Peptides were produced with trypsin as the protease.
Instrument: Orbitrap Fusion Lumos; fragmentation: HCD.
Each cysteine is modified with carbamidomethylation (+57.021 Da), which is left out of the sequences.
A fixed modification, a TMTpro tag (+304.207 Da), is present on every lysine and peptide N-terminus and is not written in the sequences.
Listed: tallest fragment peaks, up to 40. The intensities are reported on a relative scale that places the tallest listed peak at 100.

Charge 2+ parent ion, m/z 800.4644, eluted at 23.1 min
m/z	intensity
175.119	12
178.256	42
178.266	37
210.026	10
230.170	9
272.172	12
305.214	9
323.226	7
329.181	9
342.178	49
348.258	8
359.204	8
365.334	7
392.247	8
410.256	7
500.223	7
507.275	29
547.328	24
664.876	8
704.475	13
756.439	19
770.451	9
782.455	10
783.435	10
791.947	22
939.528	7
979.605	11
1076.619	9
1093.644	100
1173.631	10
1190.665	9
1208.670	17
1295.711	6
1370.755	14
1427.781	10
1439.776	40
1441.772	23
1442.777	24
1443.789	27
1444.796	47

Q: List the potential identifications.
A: SN[+0.9840]NFQKPR (firm)

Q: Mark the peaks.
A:
y(1) 175.119
y(2) 272.172
cleaved tag 305.214
b(1) 392.247
b(2) 507.275
y(6)^2+ 547.328
b(6)^2+ 664.876
y(3) 704.475
p-NH3^2+ 791.947
y(5) 979.605
y(6)-NH3 1076.619
y(6) 1093.644
y(7) 1208.670